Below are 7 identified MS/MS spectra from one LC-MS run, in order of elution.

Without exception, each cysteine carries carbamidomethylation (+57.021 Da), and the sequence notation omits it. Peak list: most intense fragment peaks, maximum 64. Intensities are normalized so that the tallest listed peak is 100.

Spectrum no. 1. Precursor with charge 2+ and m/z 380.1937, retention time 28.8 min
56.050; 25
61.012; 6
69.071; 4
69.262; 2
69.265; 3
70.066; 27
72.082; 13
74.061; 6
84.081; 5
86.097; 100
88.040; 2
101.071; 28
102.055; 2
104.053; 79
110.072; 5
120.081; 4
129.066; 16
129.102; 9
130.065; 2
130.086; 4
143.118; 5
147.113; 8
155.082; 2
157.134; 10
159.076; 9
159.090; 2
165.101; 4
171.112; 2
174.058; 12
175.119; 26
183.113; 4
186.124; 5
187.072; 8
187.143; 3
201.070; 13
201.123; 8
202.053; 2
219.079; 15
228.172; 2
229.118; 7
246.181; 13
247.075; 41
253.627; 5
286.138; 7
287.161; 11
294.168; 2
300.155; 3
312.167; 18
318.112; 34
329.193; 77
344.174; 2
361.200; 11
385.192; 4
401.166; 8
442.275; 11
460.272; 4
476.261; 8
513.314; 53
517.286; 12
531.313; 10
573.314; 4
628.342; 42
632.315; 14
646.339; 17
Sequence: MDAIPGR
Match probability: 98%
Could also be: none
Error: -2.2 ppm
Peak assignments: 70.07 is imm(P), 86.10 is imm(L/I), 88.04 is imm(D), 104.05 is imm(M), 155.08 is internal PG, 159.08 is internal DA-CO, 175.12 is y1, 187.07 is internal DA, 219.08 is a2, 247.08 is b2, 300.16 is internal DAI, 312.17 is y3-NH3, 318.11 is b3, 329.19 is y3, 442.28 is y4, 513.31 is y5, 628.34 is y6

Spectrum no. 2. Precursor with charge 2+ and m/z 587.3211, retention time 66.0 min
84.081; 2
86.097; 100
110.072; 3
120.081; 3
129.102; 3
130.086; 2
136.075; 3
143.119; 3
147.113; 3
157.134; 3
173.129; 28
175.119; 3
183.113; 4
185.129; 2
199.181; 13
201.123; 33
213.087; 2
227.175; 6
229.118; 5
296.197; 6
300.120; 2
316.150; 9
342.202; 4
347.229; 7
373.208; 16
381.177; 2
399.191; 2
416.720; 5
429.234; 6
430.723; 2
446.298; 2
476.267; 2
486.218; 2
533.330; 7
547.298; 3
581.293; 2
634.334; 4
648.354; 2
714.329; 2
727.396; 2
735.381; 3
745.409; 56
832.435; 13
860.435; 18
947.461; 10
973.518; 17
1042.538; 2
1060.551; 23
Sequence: LLDPTSAMIGR
Match probability: 90%
Could also be: none
Error: +4.5 ppm
Peak assignments: 86.10 is imm(L/I), 175.12 is y1, 199.18 is a2, 201.12 is internal LD-CO, 213.09 is internal DP, 227.18 is b2, 229.12 is internal LD, 342.20 is b3, 416.72 is y8++, 476.27 is y4, 547.30 is y5, 634.33 is y6, 735.38 is y7, 832.44 is y8, 947.46 is y9, 1042.54 is y10-H2O, 1060.55 is y10

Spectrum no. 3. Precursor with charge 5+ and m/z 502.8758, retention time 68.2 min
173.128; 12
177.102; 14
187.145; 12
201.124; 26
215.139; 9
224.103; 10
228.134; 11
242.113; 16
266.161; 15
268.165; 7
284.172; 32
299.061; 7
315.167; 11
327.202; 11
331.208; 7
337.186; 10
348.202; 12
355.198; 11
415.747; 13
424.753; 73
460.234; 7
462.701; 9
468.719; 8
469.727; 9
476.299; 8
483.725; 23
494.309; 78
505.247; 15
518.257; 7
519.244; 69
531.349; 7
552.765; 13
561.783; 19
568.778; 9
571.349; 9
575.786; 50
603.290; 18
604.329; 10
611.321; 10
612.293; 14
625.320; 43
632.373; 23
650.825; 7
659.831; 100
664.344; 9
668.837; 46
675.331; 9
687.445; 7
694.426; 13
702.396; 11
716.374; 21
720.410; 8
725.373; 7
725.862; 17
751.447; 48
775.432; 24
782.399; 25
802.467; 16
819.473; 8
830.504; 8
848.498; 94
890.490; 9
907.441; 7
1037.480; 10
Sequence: LTAYHEGGHALVSLNVPGSIPIHK
Match probability: 99%
Could also be: none
Error: -0.6 ppm
Peak assignments: 173.13 is internal SL-CO, 187.15 is a2, 201.12 is internal SL, 215.14 is b2, 224.10 is internal PGS-H2O, 228.13 is internal LN, 242.11 is internal PGS, 266.16 is y2-H2O, 268.17 is b3-H2O, 284.17 is y2, 315.17 is internal SLN, 327.20 is internal LNV, 348.20 is internal PIH, 355.20 is internal PGSI, 415.75 is y8-H2O++, 424.75 is y8++, 476.30 is y4-H2O, 483.73 is b9++, 494.31 is y4, 519.24 is b10++, 575.79 is b11++, 625.32 is b12++, 659.83 is b13-H2O++, 668.84 is b13++, 694.43 is y6, 716.37 is b14-H2O++, 725.37 is b14++, 751.45 is y7, 782.40 is b15++, 848.50 is y8, 1037.48 is b10

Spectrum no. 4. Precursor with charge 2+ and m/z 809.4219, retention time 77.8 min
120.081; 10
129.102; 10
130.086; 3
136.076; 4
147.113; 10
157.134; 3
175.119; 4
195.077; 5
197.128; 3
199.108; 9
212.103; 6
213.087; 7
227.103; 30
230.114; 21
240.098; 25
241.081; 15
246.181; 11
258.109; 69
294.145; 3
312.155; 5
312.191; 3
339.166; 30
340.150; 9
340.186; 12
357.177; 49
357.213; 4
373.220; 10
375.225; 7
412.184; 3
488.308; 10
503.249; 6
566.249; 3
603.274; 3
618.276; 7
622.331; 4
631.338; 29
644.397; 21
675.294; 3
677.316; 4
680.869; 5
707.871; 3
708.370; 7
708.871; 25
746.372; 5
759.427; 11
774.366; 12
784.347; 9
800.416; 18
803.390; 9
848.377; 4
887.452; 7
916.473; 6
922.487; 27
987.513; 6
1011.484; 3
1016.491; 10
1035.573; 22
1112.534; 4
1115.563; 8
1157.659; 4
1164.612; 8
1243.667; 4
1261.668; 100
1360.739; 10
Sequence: QEVPEIYDGVIEVK
Match probability: 99%
Could also be: none
Error: -0.3 ppm
Peak assignments: 129.10 is y1-H2O, 130.09 is y1-NH3, 136.08 is imm(Y), 147.11 is y1, 197.13 is internal VP, 199.11 is internal PE-CO, 227.10 is internal PE, 230.11 is a2, 240.10 is b2-H2O, 241.08 is b2-NH3, 246.18 is y2, 258.11 is b2, 339.17 is b3-H2O, 340.15 is b3-NH3, 340.19 is internal PEI, 357.18 is b3, 357.21 is y3-H2O, 375.23 is y3, 488.31 is y4, 503.25 is internal PEIY, 566.25 is b5-NH3, 618.28 is internal PEIYD, 622.33 is y11-H2O++, 631.34 is y11++, 644.40 is y6, 675.29 is internal PEIYDG, 680.87 is y12++, 759.43 is y7, 800.42 is precursor-H2O++, 922.49 is y8, 1035.57 is y9, 1112.53 is b10-H2O, 1164.61 is y10, 1243.67 is y11-H2O, 1261.67 is y11, 1360.74 is y12

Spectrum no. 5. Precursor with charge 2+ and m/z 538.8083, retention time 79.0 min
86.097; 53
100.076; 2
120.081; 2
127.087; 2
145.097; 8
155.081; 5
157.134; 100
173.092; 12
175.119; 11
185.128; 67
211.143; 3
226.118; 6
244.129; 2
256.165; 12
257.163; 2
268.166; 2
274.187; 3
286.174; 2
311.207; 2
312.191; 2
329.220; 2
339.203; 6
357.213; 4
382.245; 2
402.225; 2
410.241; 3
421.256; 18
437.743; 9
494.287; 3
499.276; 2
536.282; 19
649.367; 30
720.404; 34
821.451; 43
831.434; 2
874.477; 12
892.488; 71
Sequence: ALATALDFVR
Match probability: 99%
Could also be: none
Error: -0.5 ppm
Peak assignments: 86.10 is imm(L/I), 120.08 is imm(F), 145.10 is internal AT-CO, 155.08 is internal AT-H2O, 157.13 is a2, 173.09 is internal AT, 175.12 is y1, 185.13 is b2, 226.12 is internal ATA-H2O, 244.13 is internal ATA, 256.17 is b3, 257.16 is y2-NH3, 268.17 is internal LAT-H2O, 274.19 is y2, 286.17 is internal LAT, 329.22 is a4, 339.20 is b4-H2O, 357.21 is b4, 402.23 is y7-H2O++, 410.24 is b5-H2O, 421.26 is y3, 437.74 is y8-H2O++, 494.29 is y9-H2O++, 536.28 is y4, 649.37 is y5, 720.40 is y6, 821.45 is y7, 874.48 is y8-H2O, 892.49 is y8

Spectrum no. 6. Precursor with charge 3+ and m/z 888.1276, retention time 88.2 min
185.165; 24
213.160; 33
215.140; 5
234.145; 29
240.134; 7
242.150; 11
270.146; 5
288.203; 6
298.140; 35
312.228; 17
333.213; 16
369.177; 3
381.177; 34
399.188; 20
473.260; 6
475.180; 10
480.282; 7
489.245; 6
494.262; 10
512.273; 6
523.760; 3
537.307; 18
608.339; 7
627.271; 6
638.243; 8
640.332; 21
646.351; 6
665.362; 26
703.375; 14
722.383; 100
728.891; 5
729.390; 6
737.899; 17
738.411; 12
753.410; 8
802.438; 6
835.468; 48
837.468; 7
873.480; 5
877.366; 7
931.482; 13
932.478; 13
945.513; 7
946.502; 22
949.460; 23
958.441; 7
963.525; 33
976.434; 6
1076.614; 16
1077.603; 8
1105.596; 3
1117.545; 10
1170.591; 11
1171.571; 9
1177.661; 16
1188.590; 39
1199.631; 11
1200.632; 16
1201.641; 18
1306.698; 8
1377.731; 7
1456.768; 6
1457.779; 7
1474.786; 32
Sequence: IVVYSGTNDPAAPAETLQLGGAGFVSK
Match probability: 99%
Could also be: none
Error: -1.5 ppm
Peak assignments: 185.17 is a2, 213.16 is b2, 215.14 is internal TL, 234.15 is y2, 240.13 is internal PAA, 242.15 is internal LQ, 298.14 is internal PAE, 312.23 is b3, 333.21 is y3, 369.18 is internal APAE, 399.19 is internal PAET, 473.26 is y10-H2O++, 480.28 is y4, 512.27 is internal PAETL, 537.31 is y5, 608.34 is y6, 640.33 is internal PAETLQ, 665.36 is y7, 722.38 is y8, 728.89 is y15-H2O++, 729.39 is y15-NH3++, 737.90 is y15++, 835.47 is y9, 945.51 is y10-H2O, 946.50 is y10-NH3, 949.46 is b9, 963.53 is y10, 1076.61 is y11, 1117.55 is b11, 1171.57 is b12-NH3, 1177.66 is y12, 1188.59 is b12, 1306.70 is y13, 1377.73 is y14, 1456.77 is y15-H2O, 1457.78 is y15-H2O M+1, 1474.79 is y15

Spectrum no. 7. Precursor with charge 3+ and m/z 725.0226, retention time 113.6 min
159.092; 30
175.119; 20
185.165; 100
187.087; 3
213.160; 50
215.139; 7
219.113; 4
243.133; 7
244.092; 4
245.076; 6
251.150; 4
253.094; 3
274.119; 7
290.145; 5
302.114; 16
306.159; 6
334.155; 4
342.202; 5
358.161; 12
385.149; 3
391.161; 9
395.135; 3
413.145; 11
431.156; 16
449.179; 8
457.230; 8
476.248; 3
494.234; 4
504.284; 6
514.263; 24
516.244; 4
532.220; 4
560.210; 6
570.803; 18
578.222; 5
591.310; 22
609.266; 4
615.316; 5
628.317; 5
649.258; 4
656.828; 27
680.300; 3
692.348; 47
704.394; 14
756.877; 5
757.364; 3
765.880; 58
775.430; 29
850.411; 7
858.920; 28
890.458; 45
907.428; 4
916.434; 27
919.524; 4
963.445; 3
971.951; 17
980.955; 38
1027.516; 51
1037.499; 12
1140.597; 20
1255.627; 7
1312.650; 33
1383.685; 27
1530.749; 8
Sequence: VLEDWFAGDIHDALSTLDR
Match probability: 99%
Could also be: none
Error: -1.3 ppm
Peak assignments: 159.09 is imm(W), 175.12 is y1, 185.17 is a2, 213.16 is b2, 215.14 is internal TL, 219.11 is internal FA, 243.13 is internal LE, 244.09 is internal AGD, 245.08 is internal ED, 251.15 is internal IH, 253.09 is internal HD, 274.12 is internal DW-CO, 290.15 is y2, 302.11 is internal DW, 306.16 is internal WF-CO, 334.16 is internal WF, 342.20 is b3, 358.16 is internal LED, 391.16 is internal FAGD, 413.15 is internal EDW-H2O, 431.16 is internal EDW, 449.18 is internal DWF, 457.23 is b4, 514.26 is y9++, 570.80 is y10++, 578.22 is internal EDWF, 591.31 is y5, 628.32 is y11++, 656.83 is y12++, 692.35 is y13++, 704.39 is y6, 756.88 is y14-H2O++, 757.36 is y14-NH3++, 765.88 is y14++, 775.43 is y7, 850.41 is y15-NH3++, 858.92 is y15++, 890.46 is y8, 907.43 is y16-H2O++, 916.43 is y16++, 971.95 is y17-H2O++, 980.96 is y17++, 1027.52 is y9, 1037.50 is y18++, 1140.60 is y10, 1255.63 is y11, 1312.65 is y12, 1383.69 is y13, 1530.75 is y14

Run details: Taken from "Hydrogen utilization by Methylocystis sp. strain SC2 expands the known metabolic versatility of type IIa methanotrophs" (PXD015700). The sample is from Methylocystis hydrogenophila. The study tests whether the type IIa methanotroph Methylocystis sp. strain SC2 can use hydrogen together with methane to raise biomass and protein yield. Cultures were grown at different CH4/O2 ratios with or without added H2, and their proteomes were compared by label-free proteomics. Conditions of this sample: strain: SC2; material: cells. Digestion enzyme: trypsin. Mass spectrometer: Q Exactive.